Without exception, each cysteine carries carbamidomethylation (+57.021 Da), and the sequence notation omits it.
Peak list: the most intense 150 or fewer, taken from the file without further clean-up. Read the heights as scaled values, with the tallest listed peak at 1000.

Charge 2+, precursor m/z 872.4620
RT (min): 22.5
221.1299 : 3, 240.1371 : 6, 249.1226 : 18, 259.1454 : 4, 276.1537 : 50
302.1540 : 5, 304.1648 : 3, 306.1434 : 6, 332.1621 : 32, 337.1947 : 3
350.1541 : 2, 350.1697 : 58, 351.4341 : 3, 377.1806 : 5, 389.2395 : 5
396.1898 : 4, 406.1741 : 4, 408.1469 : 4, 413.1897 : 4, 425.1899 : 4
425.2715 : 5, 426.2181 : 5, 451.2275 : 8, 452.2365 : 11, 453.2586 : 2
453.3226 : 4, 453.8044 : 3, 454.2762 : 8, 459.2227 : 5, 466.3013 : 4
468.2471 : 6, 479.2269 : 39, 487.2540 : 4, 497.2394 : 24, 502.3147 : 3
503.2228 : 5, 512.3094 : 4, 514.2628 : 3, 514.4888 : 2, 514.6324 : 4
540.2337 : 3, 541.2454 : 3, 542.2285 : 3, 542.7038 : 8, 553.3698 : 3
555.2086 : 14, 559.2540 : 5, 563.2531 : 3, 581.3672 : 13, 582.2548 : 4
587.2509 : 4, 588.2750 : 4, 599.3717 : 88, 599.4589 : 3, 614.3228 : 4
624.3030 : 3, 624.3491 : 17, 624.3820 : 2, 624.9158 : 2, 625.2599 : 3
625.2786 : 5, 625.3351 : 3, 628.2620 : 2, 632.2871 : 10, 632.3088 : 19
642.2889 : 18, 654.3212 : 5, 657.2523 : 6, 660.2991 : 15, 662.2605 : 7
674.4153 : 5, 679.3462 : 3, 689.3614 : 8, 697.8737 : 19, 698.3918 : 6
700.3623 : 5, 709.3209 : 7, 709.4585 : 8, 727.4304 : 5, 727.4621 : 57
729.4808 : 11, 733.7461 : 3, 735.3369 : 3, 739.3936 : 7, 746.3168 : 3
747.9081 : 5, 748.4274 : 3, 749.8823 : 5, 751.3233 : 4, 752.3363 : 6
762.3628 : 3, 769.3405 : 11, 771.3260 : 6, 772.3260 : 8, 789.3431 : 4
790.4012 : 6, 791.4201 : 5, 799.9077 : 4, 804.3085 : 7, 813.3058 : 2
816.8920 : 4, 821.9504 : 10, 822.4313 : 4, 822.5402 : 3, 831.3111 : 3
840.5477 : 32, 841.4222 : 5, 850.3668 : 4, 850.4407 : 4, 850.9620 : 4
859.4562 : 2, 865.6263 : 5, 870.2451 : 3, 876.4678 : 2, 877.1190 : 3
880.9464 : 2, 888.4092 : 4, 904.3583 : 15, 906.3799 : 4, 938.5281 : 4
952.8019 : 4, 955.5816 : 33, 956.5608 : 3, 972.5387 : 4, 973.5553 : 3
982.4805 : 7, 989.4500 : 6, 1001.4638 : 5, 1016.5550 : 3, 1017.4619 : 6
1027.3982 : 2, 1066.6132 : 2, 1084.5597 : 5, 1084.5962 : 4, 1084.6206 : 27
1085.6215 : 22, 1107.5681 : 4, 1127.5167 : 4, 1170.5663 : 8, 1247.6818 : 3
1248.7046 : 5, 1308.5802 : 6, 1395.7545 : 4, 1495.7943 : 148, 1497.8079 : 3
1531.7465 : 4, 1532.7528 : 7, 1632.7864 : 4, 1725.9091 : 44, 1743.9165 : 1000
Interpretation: TFTFYEDIKPLLEK
Confidence: 0.99
Mods: none
Chemical formula: C84H126N16O24
Calculated monoisotopic mass: 1742.9131 Da
Mass error: -2.1 ppm
Explained intensity: 78%
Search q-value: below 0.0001
Source protein: Multifunctional fusion protein (lpxC, B2UNL5)
Peak annotations:
221.13 a2
249.12 b2
276.15 y2
332.16 b3-H2O
350.17 b3
389.24 y3
396.19 internal FTF
479.23 b4-H2O
497.24 b4
502.31 y4
555.21 internal FYED
559.25 internal FTFY
581.37 y5-H2O
599.37 y5
624.35 y10(2+)
632.31 a5
642.29 b5-H2O
660.30 b5
689.36 y11-NH3(2+)
697.87 y11(2+)
709.46 y6-H2O
727.46 y6
739.39 y12-H2O(2+)
771.33 b6-H2O
789.34 b6
790.40 b13-H2O(2+)
821.95 y13(2+)
822.54 y7-H2O
840.55 y7
904.36 b7
955.58 y8
989.45 a8
1017.46 b8
1066.61 y9-H2O
1084.62 y9
1085.62 y9 iso1
1127.52 b9-H2O
1247.68 y10
1495.79 y12
1743.92 parent

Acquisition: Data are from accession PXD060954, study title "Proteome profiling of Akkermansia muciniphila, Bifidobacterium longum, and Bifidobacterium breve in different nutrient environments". The specimen is from Akkermansia muciniphila ATCC BAA-835. The sample: strain: ATCC BAA-835; treatment: monoculture; medium: BHI base medium; material: cell pellet; time: 24 h. The enzyme used for digestion was trypsin. Spectrometer: timsTOF Pro.